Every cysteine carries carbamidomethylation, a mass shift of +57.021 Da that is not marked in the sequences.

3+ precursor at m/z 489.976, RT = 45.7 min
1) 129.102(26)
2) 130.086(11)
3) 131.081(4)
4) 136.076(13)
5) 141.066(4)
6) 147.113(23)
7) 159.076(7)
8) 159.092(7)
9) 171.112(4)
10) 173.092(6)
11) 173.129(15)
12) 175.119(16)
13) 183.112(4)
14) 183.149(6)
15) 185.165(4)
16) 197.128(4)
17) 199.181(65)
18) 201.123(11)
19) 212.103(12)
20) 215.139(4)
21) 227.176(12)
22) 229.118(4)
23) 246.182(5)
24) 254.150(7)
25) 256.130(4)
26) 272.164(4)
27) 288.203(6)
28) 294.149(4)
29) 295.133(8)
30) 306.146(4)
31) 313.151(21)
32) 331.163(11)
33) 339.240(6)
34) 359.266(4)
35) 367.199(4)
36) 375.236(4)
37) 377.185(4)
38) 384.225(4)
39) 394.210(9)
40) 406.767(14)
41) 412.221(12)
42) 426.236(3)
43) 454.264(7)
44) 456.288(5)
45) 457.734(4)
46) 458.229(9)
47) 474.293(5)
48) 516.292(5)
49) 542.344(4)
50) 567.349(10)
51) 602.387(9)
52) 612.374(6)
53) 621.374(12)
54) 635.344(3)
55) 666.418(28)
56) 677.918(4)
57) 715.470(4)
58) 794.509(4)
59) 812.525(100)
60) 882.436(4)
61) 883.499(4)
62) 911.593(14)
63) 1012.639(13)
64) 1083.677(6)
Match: LLGTATVPLKDLVK
Posterior probability: 0.99
Other contenders: none
Formula: C68H122N16O19
Backbone bonds with an ion: 12 of 13
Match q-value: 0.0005
Stretches of unproven order: G3-T4
Labelled peaks: [(812.525, "y7"), (199.181, "a2"), (666.418, "int(PLKDLV)"), (129.102, "y1-H2O"), (147.113, "y1"), (173.129, "int(TV-CO)"), (911.593, "y8"), (406.767, "y7^2"), (1012.639, "y9"), (227.176, "b2"), (621.374, "y12^2"), (201.123, "int(TV)"), (130.086, "y1-NH3"), (331.163, "int(GTAT)"), (567.349, "int(PLKDL)"), (602.387, "y5"), (454.264, "int(PLKD)"), (159.076, "int(GT)"), (339.240, "int(PLK)"), (173.092, "int(TA)"), (612.374, "y12-H2O^2"), (1083.677, "y10"), (246.182, "y2"), (474.293, "y4"), (197.128, "int(VP)"), (542.344, "y10^2"), (229.118, "int(DL)"), (359.266, "y3"), (131.081, "int(GT-CO)"), (677.918, "y13^2"), (171.112, "int(LG)"), (141.066, "int(GT-H2O)"), (794.509, "y7-H2O"), (715.470, "y6"), (183.112, "int(TV-H2O)")]

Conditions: Sample details: organism: Meandrina meandrites; material: coral nubbin (tissue with skeleton). Digestion: trypsin. Which instrument? Orbitrap Fusion Lumos.